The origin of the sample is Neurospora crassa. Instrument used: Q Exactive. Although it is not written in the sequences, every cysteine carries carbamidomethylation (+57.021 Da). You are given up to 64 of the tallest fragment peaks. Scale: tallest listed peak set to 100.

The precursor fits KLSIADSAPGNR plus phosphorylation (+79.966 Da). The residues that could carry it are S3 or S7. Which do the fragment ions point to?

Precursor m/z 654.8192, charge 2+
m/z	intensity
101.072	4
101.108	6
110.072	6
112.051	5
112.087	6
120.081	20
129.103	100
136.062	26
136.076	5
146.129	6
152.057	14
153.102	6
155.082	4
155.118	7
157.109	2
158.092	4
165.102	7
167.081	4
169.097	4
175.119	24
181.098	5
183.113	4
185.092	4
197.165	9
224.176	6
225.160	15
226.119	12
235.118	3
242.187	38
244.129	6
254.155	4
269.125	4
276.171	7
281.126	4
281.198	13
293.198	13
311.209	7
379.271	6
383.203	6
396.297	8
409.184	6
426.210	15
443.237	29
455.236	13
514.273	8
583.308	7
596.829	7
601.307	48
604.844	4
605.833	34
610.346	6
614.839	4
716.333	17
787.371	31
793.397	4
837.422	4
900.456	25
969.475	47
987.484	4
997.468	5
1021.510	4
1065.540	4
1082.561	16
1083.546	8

The site turns out to be S3: KLS(ph)IADSAPGNR. Looking at y6 at 601.307, y8 at 787.371 and y9 at 900.456, the match is with S3, not with S7.

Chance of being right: 0.99
Peak labels:
175.119 y1
443.237 y4
514.273 y5
601.307 y6
716.333 y7
787.371 y8
900.456 y9
242.187 b2
409.184 b3
157.109 y1-H2O
158.092 y1-NH3
426.210 y4-NH3
969.475 y10-H3PO4
1082.561 y11-H3PO4
224.176 b2-H2O
225.160 b2-NH3
311.209 b3-H3PO4
101.108 a1
605.833 precursor-H3PO4++
155.082 internal-PG
169.097 internal-AP
226.119 internal-APG
269.125 internal-PGN
112.087 immonium R-NH3
1083.546 y11-H3PO4 isotope